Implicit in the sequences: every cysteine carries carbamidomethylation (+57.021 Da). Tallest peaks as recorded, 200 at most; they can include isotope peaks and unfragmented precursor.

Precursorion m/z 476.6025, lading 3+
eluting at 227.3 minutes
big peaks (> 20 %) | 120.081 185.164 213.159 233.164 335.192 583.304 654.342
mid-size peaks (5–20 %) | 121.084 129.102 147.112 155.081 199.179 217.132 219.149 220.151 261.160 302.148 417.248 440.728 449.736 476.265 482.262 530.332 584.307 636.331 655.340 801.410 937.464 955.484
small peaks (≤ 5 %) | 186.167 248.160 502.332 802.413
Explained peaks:
y1 147.112
y2 248.160
y3 335.192
y4 482.262
y5 583.304
y6 654.342
y7 801.410
y8(2+) 449.736
y9 955.484
b2 213.159
b5 530.332
y1-H2O 129.102
y6-H2O 636.331
y8-H2O(2+) 440.728
a2 185.164
internal-GP 155.081
internal-LF-CO 233.164
internal-LF 261.160
internal-FGP 302.148
immonium F 120.081
immonium F 13C 121.084
a2 13C 186.167
y5 13C 584.307
y6 13C 655.340
y7 13C 802.413
Plausible peptides:
1. VILFGPFATFSTK (0.98)
Theoretical neutral mass: 1426.7860 Da
Precursor mass error: -0.3 ppm
Matched intensity: 88%
Bond coverage: 10 of 12
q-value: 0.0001
From protein: Probable malate:quinone oxidoreductase 2 (mqo2, Q88NF9)
Neutral mass: 1426.786 Da
Stretches of unproven order: V1-I2, L3-F4

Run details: Sample organism: Pseudomonas putida KT2440. Sample details: strain: PaW85 (KT2440 isogenic); material: whole cells; genotype: truA deletion; medium: M9 glucose + casamino acids; time: mid-log phase. Protein cleavage by trypsin. Source instrument: LTQ Orbitrap XL.